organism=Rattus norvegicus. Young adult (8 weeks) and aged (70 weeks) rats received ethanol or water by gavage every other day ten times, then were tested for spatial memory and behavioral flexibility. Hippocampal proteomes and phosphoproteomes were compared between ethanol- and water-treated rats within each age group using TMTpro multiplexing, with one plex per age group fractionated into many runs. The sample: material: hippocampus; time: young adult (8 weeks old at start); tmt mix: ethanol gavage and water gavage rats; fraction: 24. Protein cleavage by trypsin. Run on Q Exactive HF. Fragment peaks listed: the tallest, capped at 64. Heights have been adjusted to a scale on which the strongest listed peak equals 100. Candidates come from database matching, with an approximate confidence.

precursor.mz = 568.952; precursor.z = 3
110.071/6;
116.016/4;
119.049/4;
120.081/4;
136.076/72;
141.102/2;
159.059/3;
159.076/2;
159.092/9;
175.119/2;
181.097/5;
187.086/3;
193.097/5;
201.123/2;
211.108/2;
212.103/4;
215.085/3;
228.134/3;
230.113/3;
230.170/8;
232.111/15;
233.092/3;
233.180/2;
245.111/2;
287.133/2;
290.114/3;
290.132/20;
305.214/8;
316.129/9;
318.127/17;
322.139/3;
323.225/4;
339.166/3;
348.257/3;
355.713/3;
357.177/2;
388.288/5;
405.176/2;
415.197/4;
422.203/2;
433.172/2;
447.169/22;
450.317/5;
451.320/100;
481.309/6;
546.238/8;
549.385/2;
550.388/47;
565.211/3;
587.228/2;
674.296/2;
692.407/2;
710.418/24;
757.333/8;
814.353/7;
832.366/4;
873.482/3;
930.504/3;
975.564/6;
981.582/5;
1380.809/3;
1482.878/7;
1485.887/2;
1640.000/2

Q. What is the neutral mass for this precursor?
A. Take the m/z, subtract 1.00728, multiply what remains by 3, and you get 1703.834 Da.

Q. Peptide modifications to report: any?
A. Yes, this peptide has carbamidomethylation on C9 and a TMTpro tag on K11.

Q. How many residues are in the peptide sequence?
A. A total of 11 residues.

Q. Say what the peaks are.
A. y1+ 451.320 | y2+ 550.388 | y3+ 710.418 | y3++ 355.713 | y4+ 873.482 | y5+ 930.504 | b2+ 318.127 | b3+ 447.169 | b4+ 546.238 | b5+ 674.296 | b7+ 832.366 | y3-H2O+ 692.407 | b6-H2O+ 757.333 | b7-H2O+ 814.353 | a2+ 290.132 | int TG 159.076 | int QT-H2O 212.103 | int VQ 228.134 | int QT 230.113 | int QTG 287.133 | int WE 316.129 | int TGY 322.139 | int EVQ-H2O 339.166 | int EVQ 357.177 | int WEV 415.197 | imm(Y) 136.076 | imm(W) 159.092 | whole tag 305.214

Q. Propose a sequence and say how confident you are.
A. MWEVQTGYC(+57.02)VK(+304.21) (confidence 99%)

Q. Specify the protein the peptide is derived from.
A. Platelet-activating factor acetylhydrolase IB subunit alpha (Pafah1b1, P63004), residues 218 to 228.

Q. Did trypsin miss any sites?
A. No, none.